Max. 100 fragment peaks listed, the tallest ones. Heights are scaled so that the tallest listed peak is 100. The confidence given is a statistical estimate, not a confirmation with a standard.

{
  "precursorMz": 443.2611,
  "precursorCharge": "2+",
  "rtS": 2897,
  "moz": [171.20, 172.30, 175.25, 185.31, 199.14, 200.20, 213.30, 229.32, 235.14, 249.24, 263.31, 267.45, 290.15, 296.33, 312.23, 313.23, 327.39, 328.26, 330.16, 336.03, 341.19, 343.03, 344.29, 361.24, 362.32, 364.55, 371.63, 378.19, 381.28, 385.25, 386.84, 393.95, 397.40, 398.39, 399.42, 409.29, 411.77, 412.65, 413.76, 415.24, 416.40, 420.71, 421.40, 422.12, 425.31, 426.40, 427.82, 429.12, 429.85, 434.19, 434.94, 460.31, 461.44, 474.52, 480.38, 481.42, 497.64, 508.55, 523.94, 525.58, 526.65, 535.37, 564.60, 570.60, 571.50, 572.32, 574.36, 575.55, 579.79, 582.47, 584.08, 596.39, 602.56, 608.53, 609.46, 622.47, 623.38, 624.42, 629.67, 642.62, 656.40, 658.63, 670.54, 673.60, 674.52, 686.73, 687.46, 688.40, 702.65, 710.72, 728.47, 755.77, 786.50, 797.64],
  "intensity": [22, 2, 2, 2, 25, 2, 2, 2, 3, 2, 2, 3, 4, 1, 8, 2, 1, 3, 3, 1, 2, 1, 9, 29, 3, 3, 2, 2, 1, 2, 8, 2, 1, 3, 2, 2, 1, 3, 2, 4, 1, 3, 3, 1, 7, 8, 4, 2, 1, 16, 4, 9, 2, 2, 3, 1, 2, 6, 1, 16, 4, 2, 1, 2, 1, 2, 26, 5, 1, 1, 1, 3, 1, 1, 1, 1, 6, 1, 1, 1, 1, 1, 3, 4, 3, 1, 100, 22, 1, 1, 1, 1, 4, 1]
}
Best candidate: VVLNVADR (99%)
PTMs: none | Explained intensity: 67% | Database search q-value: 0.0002 | From protein: Alpha-2-macroglobulin (MXAN_2417, Q1D9N6) | Location: 707-714 | Organism: Myxococcus xanthus
Fragment annotation: 171.20 is a2 | 175.25 is y1 | 199.14 is b2 | 290.15 is y2 | 312.23 is b3 | 344.29 is y6^2 or y3-NH3 | 361.24 is y3 | 362.32 is y3 isotope | 409.29 is b4-NH3 | 426.40 is b4 | 434.19 is precursor-H2O^2 | 460.31 is y4 | 461.44 is y4 isotope | 525.58 is b5 | 526.65 is b5 isotope | 574.36 is y5 | 575.55 is y5 isotope | 596.39 is b6 | 687.46 is y6 | 688.40 is y6 isotope | 786.50 is y7

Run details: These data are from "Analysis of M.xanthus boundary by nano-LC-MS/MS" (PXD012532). The sample analysed here came from Myxococcus xanthus DK 1622. Sample details: strain: DK1622; material: colony cells from interaction zone; medium: CTT agar (1.5%); pairing: wild type with wild type (non-boundary); genotype: wild type. The enzyme used for digestion was trypsin. Recorded with CID fragmentation (instrument: LTQ Orbitrap Velos). Low-resolution MS/MS; allow 0.5 m/z on fragment masses.